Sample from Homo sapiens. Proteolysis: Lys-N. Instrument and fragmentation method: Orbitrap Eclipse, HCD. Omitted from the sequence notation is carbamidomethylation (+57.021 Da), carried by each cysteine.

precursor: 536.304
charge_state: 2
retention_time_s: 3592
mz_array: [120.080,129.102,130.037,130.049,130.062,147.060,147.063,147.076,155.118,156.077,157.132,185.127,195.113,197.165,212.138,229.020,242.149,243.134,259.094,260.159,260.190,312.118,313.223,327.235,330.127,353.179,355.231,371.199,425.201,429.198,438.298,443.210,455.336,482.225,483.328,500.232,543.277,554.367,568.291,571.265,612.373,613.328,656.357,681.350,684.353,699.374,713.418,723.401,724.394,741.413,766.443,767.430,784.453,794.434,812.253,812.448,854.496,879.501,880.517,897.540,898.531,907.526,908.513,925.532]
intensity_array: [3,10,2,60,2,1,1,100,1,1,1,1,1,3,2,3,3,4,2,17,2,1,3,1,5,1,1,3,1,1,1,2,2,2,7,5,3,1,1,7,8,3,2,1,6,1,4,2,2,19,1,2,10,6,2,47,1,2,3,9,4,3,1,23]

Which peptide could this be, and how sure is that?
KLAGLEEALQ
Posterior probability: 99%

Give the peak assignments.
y1-NH3 130.049
y1 147.076
int LA-CO 157.132
int LA 185.127
y2-H2O 242.149
y2-NH3 243.134
int EE 259.094
y2 260.159
int EEA-H2O 312.118
b3 313.223
int EEA 330.127
int LAGL 355.231
int GLEE 429.198
y4-NH3 443.210
a5 455.336
b5 483.328
y5-H2O 571.265
b6 612.373
y6-H2O 684.353
a7 713.418
b7-H2O 723.401
b7 741.413
a8 784.453
b8-H2O 794.434
b8 812.448
a9 897.540
b9-H2O 907.526
b9-NH3 908.513
b9 925.532

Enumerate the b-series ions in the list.
b3, b5, b6, b7, b8 and b9.

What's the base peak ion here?
The ion observed at m/z 147.076 is y1. It represents the last residue (Q), charge 1+.

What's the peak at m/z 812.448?
You are looking at b8 at m/z 812.448, which corresponds to the first 8 residues (KLAGLEEA), charge 1+.

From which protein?
Keratin, type II cuticular Hb2 (KRT82, Q9NSB4), residues 381 to 390.